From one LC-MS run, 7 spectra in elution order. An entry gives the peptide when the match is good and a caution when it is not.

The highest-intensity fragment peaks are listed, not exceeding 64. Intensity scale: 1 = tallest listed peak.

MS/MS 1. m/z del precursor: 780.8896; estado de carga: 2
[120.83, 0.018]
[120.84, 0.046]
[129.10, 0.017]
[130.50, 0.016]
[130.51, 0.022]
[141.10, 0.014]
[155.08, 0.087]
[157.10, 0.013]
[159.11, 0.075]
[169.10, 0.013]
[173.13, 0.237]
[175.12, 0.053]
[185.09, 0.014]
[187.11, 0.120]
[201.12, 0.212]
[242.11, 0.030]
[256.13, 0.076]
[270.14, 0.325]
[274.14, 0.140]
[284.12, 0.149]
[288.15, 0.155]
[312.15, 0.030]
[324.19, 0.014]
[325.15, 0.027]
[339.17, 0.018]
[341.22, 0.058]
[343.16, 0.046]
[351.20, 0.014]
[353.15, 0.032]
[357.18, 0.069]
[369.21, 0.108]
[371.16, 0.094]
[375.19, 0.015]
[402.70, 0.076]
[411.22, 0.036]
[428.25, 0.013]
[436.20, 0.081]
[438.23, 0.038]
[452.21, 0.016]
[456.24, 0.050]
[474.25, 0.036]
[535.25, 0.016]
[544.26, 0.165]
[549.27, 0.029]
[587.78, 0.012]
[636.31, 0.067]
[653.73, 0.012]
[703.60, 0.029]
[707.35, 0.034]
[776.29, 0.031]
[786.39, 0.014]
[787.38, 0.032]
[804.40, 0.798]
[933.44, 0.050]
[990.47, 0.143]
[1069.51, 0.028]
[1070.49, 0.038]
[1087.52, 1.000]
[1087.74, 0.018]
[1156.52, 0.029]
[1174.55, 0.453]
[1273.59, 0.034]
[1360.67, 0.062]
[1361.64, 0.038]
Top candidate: SLSVSPGEPASISC[+71.0371]R, 90%
Identified fragments:
[120.83, 0.018] (unknown)
[120.84, 0.046] (unknown)
[129.10, 0.017] (unknown)
[130.50, 0.016] (unknown)
[130.51, 0.022] (unknown)
[141.10, 0.014] (internal PA-CO)
[155.08, 0.087] (internal PG)
[157.10, 0.013] (internal SP-CO)
[159.11, 0.075] (internal SV-CO)
[169.10, 0.013] (internal PA)
[173.13, 0.237] (a2)
[175.12, 0.053] (y1)
[185.09, 0.014] (internal SP)
[187.11, 0.120] (internal SV)
[201.12, 0.212] (b2)
[242.11, 0.030] (internal SPG)
[256.13, 0.076] (internal PAS)
[270.14, 0.325] (b3-H2O)
[274.14, 0.140] (internal SVS)
[284.12, 0.149] (internal PGE)
[288.15, 0.155] (b3)
[312.15, 0.030] (unknown)
[324.19, 0.014] (unknown)
[325.15, 0.027] (unknown)
[339.17, 0.018] (unknown)
[341.22, 0.058] (unknown)
[343.16, 0.046] (unknown)
[351.20, 0.014] (unknown)
[353.15, 0.032] (unknown)
[357.18, 0.069] (unknown)
[369.21, 0.108] (b4-H2O)
[371.16, 0.094] (internal SPGE)
[375.19, 0.015] (unknown)
[402.70, 0.076] (y7²⁺)
[411.22, 0.036] (unknown)
[428.25, 0.013] (unknown)
[436.20, 0.081] (y3)
[438.23, 0.038] (unknown)
[452.21, 0.016] (internal PGEPA)
[456.24, 0.050] (b5-H2O)
[474.25, 0.036] (b5)
[535.25, 0.016] (y10-H2O²⁺)
[544.26, 0.165] (y10²⁺)
[549.27, 0.029] (y4)
[587.78, 0.012] (y11²⁺)
[636.31, 0.067] (y5)
[653.73, 0.012] (unknown)
[703.60, 0.029] (unknown)
[707.35, 0.034] (y6)
[776.29, 0.031] (unknown)
[786.39, 0.014] (y7-H2O)
[787.38, 0.032] (y7-NH3)
[804.40, 0.798] (y7)
[933.44, 0.050] (y8)
[990.47, 0.143] (y9)
[1069.51, 0.028] (y10-H2O)
[1070.49, 0.038] (y10-NH3)
[1087.52, 1.000] (y10)
[1087.74, 0.018] (unknown)
[1156.52, 0.029] (y11-H2O)
[1174.55, 0.453] (y11)
[1273.59, 0.034] (unknown)
[1360.67, 0.062] (y13)
[1361.64, 0.038] (unknown)

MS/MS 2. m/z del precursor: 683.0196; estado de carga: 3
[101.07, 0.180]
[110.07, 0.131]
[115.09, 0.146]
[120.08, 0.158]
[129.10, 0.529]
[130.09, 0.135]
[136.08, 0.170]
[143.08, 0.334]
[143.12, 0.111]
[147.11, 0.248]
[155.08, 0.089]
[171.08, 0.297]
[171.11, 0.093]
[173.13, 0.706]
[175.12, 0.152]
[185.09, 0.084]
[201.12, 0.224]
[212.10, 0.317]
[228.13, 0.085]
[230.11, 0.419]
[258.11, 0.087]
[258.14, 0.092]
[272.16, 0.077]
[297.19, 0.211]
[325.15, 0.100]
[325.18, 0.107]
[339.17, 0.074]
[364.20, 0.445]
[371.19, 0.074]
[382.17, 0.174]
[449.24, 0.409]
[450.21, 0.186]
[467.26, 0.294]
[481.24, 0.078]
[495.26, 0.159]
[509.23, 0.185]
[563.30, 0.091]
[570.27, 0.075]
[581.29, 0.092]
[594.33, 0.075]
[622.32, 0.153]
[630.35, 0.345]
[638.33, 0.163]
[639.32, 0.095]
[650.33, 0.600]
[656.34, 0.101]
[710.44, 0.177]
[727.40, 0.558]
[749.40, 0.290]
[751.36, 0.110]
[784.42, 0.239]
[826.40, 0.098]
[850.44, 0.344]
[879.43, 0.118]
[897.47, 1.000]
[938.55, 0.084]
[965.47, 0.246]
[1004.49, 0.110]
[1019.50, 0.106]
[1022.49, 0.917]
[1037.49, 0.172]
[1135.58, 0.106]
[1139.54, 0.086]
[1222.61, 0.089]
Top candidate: GLTGAQGAP[+15.9949]GPGGIP[+15.9949]GPP[+15.9949]GAIEK, 35%
Identified fragments:
[101.07, 0.180] (imm(Q))
[110.07, 0.131] (unknown)
[115.09, 0.146] (unknown)
[120.08, 0.158] (unknown)
[129.10, 0.529] (y1-H2O)
[130.09, 0.135] (y1-NH3)
[136.08, 0.170] (unknown)
[143.08, 0.334] (unknown)
[143.12, 0.111] (a2)
[147.11, 0.248] (y1)
[155.08, 0.089] (unknown)
[171.08, 0.297] (unknown)
[171.11, 0.093] (b2)
[173.13, 0.706] (unknown)
[175.12, 0.152] (unknown)
[185.09, 0.084] (unknown)
[201.12, 0.224] (unknown)
[212.10, 0.317] (internal GPG)
[228.13, 0.085] (internal GGI)
[230.11, 0.419] (internal TGA)
[258.11, 0.087] (unknown)
[258.14, 0.092] (y2-H2O)
[272.16, 0.077] (b3)
[297.19, 0.211] (unknown)
[325.15, 0.100] (internal P[+15.9949]GPG)
[325.18, 0.107] (unknown)
[339.17, 0.074] (internal AP[+15.9949]GP)
[364.20, 0.445] (y7²⁺)
[371.19, 0.074] (internal GAIE)
[382.17, 0.174] (internal P[+15.9949]GPGG)
[449.24, 0.409] (y9²⁺)
[450.21, 0.186] (unknown)
[467.26, 0.294] (unknown)
[481.24, 0.078] (unknown)
[495.26, 0.159] (internal P[+15.9949]GPGGI)
[509.23, 0.185] (unknown)
[563.30, 0.091] (unknown)
[570.27, 0.075] (unknown)
[581.29, 0.092] (internal PP[+15.9949]GAIE)
[594.33, 0.075] (unknown)
[622.32, 0.153] (unknown)
[630.35, 0.345] (y6)
[638.33, 0.163] (b8-H2O)
[639.32, 0.095] (unknown)
[650.33, 0.600] (unknown)
[656.34, 0.101] (b8)
[710.44, 0.177] (unknown)
[727.40, 0.558] (y7)
[749.40, 0.290] (unknown)
[751.36, 0.110] (unknown)
[784.42, 0.239] (y8)
[826.40, 0.098] (b10)
[850.44, 0.344] (unknown)
[879.43, 0.118] (unknown)
[897.47, 1.000] (y9)
[938.55, 0.084] (unknown)
[965.47, 0.246] (unknown)
[1004.49, 0.110] (unknown)
[1019.50, 0.106] (b13-H2O)
[1022.49, 0.917] (unknown)
[1037.49, 0.172] (b13)
[1135.58, 0.106] (unknown)
[1139.54, 0.086] (unknown)
[1222.61, 0.089] (unknown)

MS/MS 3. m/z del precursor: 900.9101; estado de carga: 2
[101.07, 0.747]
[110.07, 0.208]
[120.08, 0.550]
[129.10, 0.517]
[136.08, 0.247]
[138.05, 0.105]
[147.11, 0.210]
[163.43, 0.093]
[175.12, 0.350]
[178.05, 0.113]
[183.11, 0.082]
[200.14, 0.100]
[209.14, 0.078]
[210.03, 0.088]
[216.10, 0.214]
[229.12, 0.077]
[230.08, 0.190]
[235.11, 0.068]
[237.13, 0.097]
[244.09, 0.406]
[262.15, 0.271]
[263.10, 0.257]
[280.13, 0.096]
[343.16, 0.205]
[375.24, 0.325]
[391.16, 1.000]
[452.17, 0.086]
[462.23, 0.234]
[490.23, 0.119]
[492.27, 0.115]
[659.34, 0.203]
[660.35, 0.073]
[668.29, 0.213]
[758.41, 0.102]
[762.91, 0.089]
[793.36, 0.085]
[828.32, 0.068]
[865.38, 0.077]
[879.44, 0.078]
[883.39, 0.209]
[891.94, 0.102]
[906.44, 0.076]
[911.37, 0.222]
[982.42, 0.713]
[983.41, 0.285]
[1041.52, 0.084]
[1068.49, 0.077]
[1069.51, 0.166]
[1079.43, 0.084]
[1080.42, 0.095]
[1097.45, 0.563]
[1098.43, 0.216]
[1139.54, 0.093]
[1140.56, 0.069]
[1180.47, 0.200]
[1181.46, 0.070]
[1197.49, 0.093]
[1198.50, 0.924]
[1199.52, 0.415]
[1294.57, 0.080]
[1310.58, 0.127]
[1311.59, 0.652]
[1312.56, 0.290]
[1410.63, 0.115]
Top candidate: FDQVITN[+0.9840]ANENYESR, 95%
Chemical formula: C76H113N21O30 | Bonds covered: 11 of 14 | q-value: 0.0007
Identified fragments:
[101.07, 0.747] (imm(Q))
[110.07, 0.208] (unknown)
[120.08, 0.550] (imm(F))
[129.10, 0.517] (unknown)
[136.08, 0.247] (imm(Y))
[138.05, 0.105] (unknown)
[147.11, 0.210] (unknown)
[163.43, 0.093] (unknown)
[175.12, 0.350] (y1)
[178.05, 0.113] (unknown)
[183.11, 0.082] (unknown)
[200.14, 0.100] (unknown)
[209.14, 0.078] (unknown)
[210.03, 0.088] (unknown)
[216.10, 0.214] (internal DQ-CO)
[229.12, 0.077] (unknown)
[230.08, 0.190] (unknown)
[235.11, 0.068] (a2)
[237.13, 0.097] (unknown)
[244.09, 0.406] (internal DQ)
[262.15, 0.271] (y2)
[263.10, 0.257] (b2)
[280.13, 0.096] (unknown)
[343.16, 0.205] (internal DQV)
[375.24, 0.325] (unknown)
[391.16, 1.000] (b3)
[452.17, 0.086] (unknown)
[462.23, 0.234] (a4)
[490.23, 0.119] (b4)
[492.27, 0.115] (unknown)
[659.34, 0.203] (unknown)
[660.35, 0.073] (unknown)
[668.29, 0.213] (y5)
[758.41, 0.102] (unknown)
[762.91, 0.089] (unknown)
[793.36, 0.085] (unknown)
[828.32, 0.068] (unknown)
[865.38, 0.077] (unknown)
[879.44, 0.078] (unknown)
[883.39, 0.209] (unknown)
[891.94, 0.102] (unknown)
[906.44, 0.076] (unknown)
[911.37, 0.222] (y7)
[982.42, 0.713] (y8)
[983.41, 0.285] (unknown)
[1041.52, 0.084] (unknown)
[1068.49, 0.077] (unknown)
[1069.51, 0.166] (unknown)
[1079.43, 0.084] (y9-H2O)
[1080.42, 0.095] (y9-NH3)
[1097.45, 0.563] (y9)
[1098.43, 0.216] (unknown)
[1139.54, 0.093] (unknown)
[1140.56, 0.069] (unknown)
[1180.47, 0.200] (y10-H2O)
[1181.46, 0.070] (y10-NH3)
[1197.49, 0.093] (unknown)
[1198.50, 0.924] (y10)
[1199.52, 0.415] (unknown)
[1294.57, 0.080] (unknown)
[1310.58, 0.127] (unknown)
[1311.59, 0.652] (y11)
[1312.56, 0.290] (unknown)
[1410.63, 0.115] (b12)

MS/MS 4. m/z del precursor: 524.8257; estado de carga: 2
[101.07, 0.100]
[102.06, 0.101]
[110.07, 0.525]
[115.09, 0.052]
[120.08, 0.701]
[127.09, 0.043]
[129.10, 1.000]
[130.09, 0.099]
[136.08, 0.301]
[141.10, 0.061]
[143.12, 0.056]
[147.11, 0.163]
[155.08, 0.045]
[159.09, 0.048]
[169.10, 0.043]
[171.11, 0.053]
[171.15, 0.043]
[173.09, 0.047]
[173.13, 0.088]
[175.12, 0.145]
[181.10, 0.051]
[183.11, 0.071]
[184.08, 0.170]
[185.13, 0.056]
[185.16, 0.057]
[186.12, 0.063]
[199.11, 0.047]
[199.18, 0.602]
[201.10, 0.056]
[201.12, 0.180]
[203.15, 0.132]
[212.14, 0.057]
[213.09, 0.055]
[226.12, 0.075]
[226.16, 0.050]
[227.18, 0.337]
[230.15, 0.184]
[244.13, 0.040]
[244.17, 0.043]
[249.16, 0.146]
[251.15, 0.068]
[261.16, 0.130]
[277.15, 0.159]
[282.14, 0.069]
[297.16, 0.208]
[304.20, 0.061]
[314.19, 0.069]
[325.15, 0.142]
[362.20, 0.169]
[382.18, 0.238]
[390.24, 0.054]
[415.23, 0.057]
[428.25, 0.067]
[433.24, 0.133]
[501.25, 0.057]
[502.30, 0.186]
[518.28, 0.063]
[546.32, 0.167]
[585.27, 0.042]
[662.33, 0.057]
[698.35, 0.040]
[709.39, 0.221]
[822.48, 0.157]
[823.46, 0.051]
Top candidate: LLIYLATNK, 75%
Identified fragments:
[101.07, 0.100] (unknown)
[102.06, 0.101] (unknown)
[110.07, 0.525] (unknown)
[115.09, 0.052] (unknown)
[120.08, 0.701] (unknown)
[127.09, 0.043] (unknown)
[129.10, 1.000] (y1-H2O)
[130.09, 0.099] (y1-NH3)
[136.08, 0.301] (imm(Y))
[141.10, 0.061] (unknown)
[143.12, 0.056] (unknown)
[147.11, 0.163] (y1)
[155.08, 0.045] (unknown)
[159.09, 0.048] (unknown)
[169.10, 0.043] (unknown)
[171.11, 0.053] (unknown)
[171.15, 0.043] (unknown)
[173.09, 0.047] (unknown)
[173.13, 0.088] (unknown)
[175.12, 0.145] (unknown)
[181.10, 0.051] (unknown)
[183.11, 0.071] (unknown)
[184.08, 0.170] (unknown)
[185.13, 0.056] (unknown)
[185.16, 0.057] (unknown)
[186.12, 0.063] (unknown)
[199.11, 0.047] (unknown)
[199.18, 0.602] (a2)
[201.10, 0.056] (unknown)
[201.12, 0.180] (unknown)
[203.15, 0.132] (unknown)
[212.14, 0.057] (unknown)
[213.09, 0.055] (unknown)
[226.12, 0.075] (unknown)
[226.16, 0.050] (unknown)
[227.18, 0.337] (b2)
[230.15, 0.184] (unknown)
[244.13, 0.040] (y2-NH3)
[244.17, 0.043] (unknown)
[249.16, 0.146] (unknown)
[251.15, 0.068] (unknown)
[261.16, 0.130] (y2)
[277.15, 0.159] (unknown)
[282.14, 0.069] (unknown)
[297.16, 0.208] (unknown)
[304.20, 0.061] (unknown)
[314.19, 0.069] (unknown)
[325.15, 0.142] (unknown)
[362.20, 0.169] (y3)
[382.18, 0.238] (unknown)
[390.24, 0.054] (internal LIY)
[415.23, 0.057] (y4-H2O)
[428.25, 0.067] (unknown)
[433.24, 0.133] (y4)
[501.25, 0.057] (unknown)
[502.30, 0.186] (unknown)
[518.28, 0.063] (unknown)
[546.32, 0.167] (y5)
[585.27, 0.042] (unknown)
[662.33, 0.057] (unknown)
[698.35, 0.040] (unknown)
[709.39, 0.221] (y6)
[822.48, 0.157] (y7)
[823.46, 0.051] (unknown)

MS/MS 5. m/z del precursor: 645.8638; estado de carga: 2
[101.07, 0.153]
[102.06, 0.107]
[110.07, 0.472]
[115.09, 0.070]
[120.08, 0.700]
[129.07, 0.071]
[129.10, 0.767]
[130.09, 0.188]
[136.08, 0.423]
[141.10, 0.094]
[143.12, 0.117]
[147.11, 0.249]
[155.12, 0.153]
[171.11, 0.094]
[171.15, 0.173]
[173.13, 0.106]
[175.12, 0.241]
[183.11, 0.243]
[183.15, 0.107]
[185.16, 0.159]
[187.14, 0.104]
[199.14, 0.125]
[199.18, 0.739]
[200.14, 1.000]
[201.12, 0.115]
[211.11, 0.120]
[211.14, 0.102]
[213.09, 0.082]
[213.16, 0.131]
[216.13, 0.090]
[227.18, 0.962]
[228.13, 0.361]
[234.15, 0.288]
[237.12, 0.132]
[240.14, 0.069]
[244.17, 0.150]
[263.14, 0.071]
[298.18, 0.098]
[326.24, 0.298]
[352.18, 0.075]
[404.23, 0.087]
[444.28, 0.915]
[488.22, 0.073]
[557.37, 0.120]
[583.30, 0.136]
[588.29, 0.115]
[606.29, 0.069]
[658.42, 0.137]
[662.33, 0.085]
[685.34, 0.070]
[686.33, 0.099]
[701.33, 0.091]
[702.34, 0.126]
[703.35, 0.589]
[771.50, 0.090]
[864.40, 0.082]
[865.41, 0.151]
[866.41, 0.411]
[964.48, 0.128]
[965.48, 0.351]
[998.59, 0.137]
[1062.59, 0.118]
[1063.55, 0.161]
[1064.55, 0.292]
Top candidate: NLSGM[+15.9949]LTLPLSK via the M+1 peak, 99%
Chemical formula: C56H100N14O18S | Bonds covered: 7 of 11 | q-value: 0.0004
Identified fragments:
[101.07, 0.153] (unknown)
[102.06, 0.107] (unknown)
[110.07, 0.472] (unknown)
[115.09, 0.070] (unknown)
[120.08, 0.700] (unknown)
[129.07, 0.071] (unknown)
[129.10, 0.767] (y1-H2O)
[130.09, 0.188] (y1-NH3)
[136.08, 0.423] (unknown)
[141.10, 0.094] (unknown)
[143.12, 0.117] (unknown)
[147.11, 0.249] (y1)
[155.12, 0.153] (unknown)
[171.11, 0.094] (unknown)
[171.15, 0.173] (unknown)
[173.13, 0.106] (unknown)
[175.12, 0.241] (unknown)
[183.11, 0.243] (unknown)
[183.15, 0.107] (unknown)
[185.16, 0.159] (unknown)
[187.14, 0.104] (unknown)
[199.14, 0.125] (unknown)
[199.18, 0.739] (unknown)
[200.14, 1.000] (a2)
[201.12, 0.115] (unknown)
[211.11, 0.120] (b2-NH3)
[211.14, 0.102] (unknown)
[213.09, 0.082] (unknown)
[213.16, 0.131] (unknown)
[216.13, 0.090] (y2-H2O)
[227.18, 0.962] (unknown)
[228.13, 0.361] (b2)
[234.15, 0.288] (y2)
[237.12, 0.132] (unknown)
[240.14, 0.069] (unknown)
[244.17, 0.150] (unknown)
[263.14, 0.071] (unknown)
[298.18, 0.098] (internal PLS)
[326.24, 0.298] (unknown)
[352.18, 0.075] (unknown)
[404.23, 0.087] (unknown)
[444.28, 0.915] (y4)
[488.22, 0.073] (unknown)
[557.37, 0.120] (y5)
[583.30, 0.136] (unknown)
[588.29, 0.115] (unknown)
[606.29, 0.069] (unknown)
[658.42, 0.137] (y6)
[662.33, 0.085] (unknown)
[685.34, 0.070] (unknown)
[686.33, 0.099] (unknown)
[701.33, 0.091] (unknown)
[702.34, 0.126] (unknown)
[703.35, 0.589] (unknown)
[771.50, 0.090] (y7)
[864.40, 0.082] (unknown)
[865.41, 0.151] (unknown)
[866.41, 0.411] (unknown)
[964.48, 0.128] (unknown)
[965.48, 0.351] (unknown)
[998.59, 0.137] (y10-CH4SO)
[1062.59, 0.118] (y10)
[1063.55, 0.161] (unknown)
[1064.55, 0.292] (unknown)

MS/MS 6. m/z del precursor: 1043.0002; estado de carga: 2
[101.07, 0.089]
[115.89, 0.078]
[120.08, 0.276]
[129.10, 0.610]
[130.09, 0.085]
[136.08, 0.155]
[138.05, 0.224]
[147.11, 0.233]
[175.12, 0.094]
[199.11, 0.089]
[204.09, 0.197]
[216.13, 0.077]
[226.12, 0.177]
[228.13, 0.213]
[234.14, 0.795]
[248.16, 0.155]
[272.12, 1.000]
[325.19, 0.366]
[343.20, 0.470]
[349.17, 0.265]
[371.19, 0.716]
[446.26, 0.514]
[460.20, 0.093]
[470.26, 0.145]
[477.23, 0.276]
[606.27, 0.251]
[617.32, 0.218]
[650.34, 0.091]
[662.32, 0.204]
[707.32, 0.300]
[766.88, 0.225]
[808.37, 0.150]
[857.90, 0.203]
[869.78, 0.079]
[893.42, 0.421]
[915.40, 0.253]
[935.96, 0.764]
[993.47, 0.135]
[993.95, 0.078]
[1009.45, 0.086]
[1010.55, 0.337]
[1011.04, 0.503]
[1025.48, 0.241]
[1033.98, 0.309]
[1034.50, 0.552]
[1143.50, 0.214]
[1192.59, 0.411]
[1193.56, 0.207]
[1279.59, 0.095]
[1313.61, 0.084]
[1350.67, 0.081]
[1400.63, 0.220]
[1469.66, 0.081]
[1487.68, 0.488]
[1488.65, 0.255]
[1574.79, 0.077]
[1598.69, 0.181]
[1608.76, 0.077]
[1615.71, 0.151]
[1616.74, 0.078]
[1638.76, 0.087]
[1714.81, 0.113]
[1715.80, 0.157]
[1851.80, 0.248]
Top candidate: VDGVVQSSGILDSVTEQDSK and a sodium ion in place of a proton (+21.982 Da), position not fixed by the fragments, 90%
Identified fragments:
[101.07, 0.089] (imm(Q))
[115.89, 0.078] (unknown)
[120.08, 0.276] (unknown)
[129.10, 0.610] (y1-H2O)
[130.09, 0.085] (y1-NH3)
[136.08, 0.155] (unknown)
[138.05, 0.224] (unknown)
[147.11, 0.233] (y1)
[175.12, 0.094] (unknown)
[199.11, 0.089] (unknown)
[204.09, 0.197] (unknown)
[216.13, 0.077] (y2-H2O)
[226.12, 0.177] (unknown)
[228.13, 0.213] (internal VQ)
[234.14, 0.795] (y2)
[248.16, 0.155] (unknown)
[272.12, 1.000] (b3)
[325.19, 0.366] (unknown)
[343.20, 0.470] (a4)
[349.17, 0.265] (y3)
[371.19, 0.716] (b4)
[446.26, 0.514] (unknown)
[460.20, 0.093] (y4-NH3)
[470.26, 0.145] (b5)
[477.23, 0.276] (y4)
[606.27, 0.251] (y5)
[617.32, 0.218] (unknown)
[650.34, 0.091] (unknown)
[662.32, 0.204] (unknown)
[707.32, 0.300] (y6)
[766.88, 0.225] (unknown)
[808.37, 0.150] (y15²⁺)
[857.90, 0.203] (y16²⁺)
[869.78, 0.079] (unknown)
[893.42, 0.421] (y8)
[915.40, 0.253] (unknown)
[935.96, 0.764] (y18²⁺)
[993.47, 0.135] (y19²⁺)
[993.95, 0.078] (unknown)
[1009.45, 0.086] (unknown)
[1010.55, 0.337] (unknown)
[1011.04, 0.503] (unknown)
[1025.48, 0.241] (unknown)
[1033.98, 0.309] (parent-H2O²⁺)
[1034.50, 0.552] (parent-NH3²⁺)
[1143.50, 0.214] (y10)
[1192.59, 0.411] (b12)
[1193.56, 0.207] (unknown)
[1279.59, 0.095] (b13)
[1313.61, 0.084] (y12)
[1350.67, 0.081] (unknown)
[1400.63, 0.220] (y13)
[1469.66, 0.081] (y14-H2O)
[1487.68, 0.488] (y14)
[1488.65, 0.255] (unknown)
[1574.79, 0.077] (unknown)
[1598.69, 0.181] (y15-NH3)
[1608.76, 0.077] (b16)
[1615.71, 0.151] (unknown)
[1616.74, 0.078] (unknown)
[1638.76, 0.087] (unknown)
[1714.81, 0.113] (y16)
[1715.80, 0.157] (y16 isotope)
[1851.80, 0.248] (unknown)

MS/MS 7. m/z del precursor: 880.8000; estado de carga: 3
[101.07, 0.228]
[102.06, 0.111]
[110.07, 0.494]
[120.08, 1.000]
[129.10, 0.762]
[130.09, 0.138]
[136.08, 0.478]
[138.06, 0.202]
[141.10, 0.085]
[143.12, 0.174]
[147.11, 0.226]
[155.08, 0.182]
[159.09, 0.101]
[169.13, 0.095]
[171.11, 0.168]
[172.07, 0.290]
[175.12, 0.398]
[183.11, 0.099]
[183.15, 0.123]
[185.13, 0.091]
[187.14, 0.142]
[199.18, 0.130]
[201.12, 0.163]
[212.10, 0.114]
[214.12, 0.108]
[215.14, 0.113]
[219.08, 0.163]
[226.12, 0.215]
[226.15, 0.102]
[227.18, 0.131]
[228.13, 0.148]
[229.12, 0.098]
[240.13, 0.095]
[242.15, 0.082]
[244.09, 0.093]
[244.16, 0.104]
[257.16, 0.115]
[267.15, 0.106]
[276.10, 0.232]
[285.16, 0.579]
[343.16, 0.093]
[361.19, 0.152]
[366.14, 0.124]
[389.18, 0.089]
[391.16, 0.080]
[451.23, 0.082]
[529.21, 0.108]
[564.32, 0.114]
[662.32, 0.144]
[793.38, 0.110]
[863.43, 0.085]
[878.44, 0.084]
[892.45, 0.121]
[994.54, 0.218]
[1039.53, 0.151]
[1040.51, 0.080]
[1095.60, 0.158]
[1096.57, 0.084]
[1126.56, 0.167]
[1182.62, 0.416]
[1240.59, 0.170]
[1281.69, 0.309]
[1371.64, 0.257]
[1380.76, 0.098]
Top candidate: NGLVSDLGIFDQVVSTGGGGHVELLR via the M+1 peak, 90%
Chemical formula: C115H187N33O38 | Bonds covered: 8 of 25 | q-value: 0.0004
Identified fragments:
[101.07, 0.228] (imm(Q))
[102.06, 0.111] (imm(E))
[110.07, 0.494] (imm(H))
[120.08, 1.000] (imm(F))
[129.10, 0.762] (unknown)
[130.09, 0.138] (unknown)
[136.08, 0.478] (unknown)
[138.06, 0.202] (unknown)
[141.10, 0.085] (unknown)
[143.12, 0.174] (unknown)
[147.11, 0.226] (unknown)
[155.08, 0.182] (unknown)
[159.09, 0.101] (unknown)
[169.13, 0.095] (unknown)
[171.11, 0.168] (unknown)
[172.07, 0.290] (b2)
[175.12, 0.398] (y1)
[183.11, 0.099] (unknown)
[183.15, 0.123] (unknown)
[185.13, 0.091] (unknown)
[187.14, 0.142] (unknown)
[199.18, 0.130] (unknown)
[201.12, 0.163] (unknown)
[212.10, 0.114] (unknown)
[214.12, 0.108] (unknown)
[215.14, 0.113] (unknown)
[219.08, 0.163] (unknown)
[226.12, 0.215] (unknown)
[226.15, 0.102] (unknown)
[227.18, 0.131] (unknown)
[228.13, 0.148] (unknown)
[229.12, 0.098] (unknown)
[240.13, 0.095] (unknown)
[242.15, 0.082] (unknown)
[244.09, 0.093] (unknown)
[244.16, 0.104] (unknown)
[257.16, 0.115] (a3)
[267.15, 0.106] (b3-H2O)
[276.10, 0.232] (unknown)
[285.16, 0.579] (b3)
[343.16, 0.093] (internal DQV)
[361.19, 0.152] (unknown)
[366.14, 0.124] (unknown)
[389.18, 0.089] (unknown)
[391.16, 0.080] (internal FDQ)
[451.23, 0.082] (unknown)
[529.21, 0.108] (unknown)
[564.32, 0.114] (unknown)
[662.32, 0.144] (unknown)
[793.38, 0.110] (unknown)
[863.43, 0.085] (unknown)
[878.44, 0.084] (unknown)
[892.45, 0.121] (unknown)
[994.54, 0.218] (y10)
[1039.53, 0.151] (unknown)
[1040.51, 0.080] (unknown)
[1095.60, 0.158] (y11)
[1096.57, 0.084] (unknown)
[1126.56, 0.167] (unknown)
[1182.62, 0.416] (y12)
[1240.59, 0.170] (unknown)
[1281.69, 0.309] (y13)
[1371.64, 0.257] (unknown)
[1380.76, 0.098] (y14)

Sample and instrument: The sample originates from Sus scrofa domesticus. The sample: strain: primary endometrial cells; material: extracellular vesicles from cell culture medium; medium: DMEM without fetal bovine serum. Digestion: trypsin. Mass spectrometer used: Q Exactive.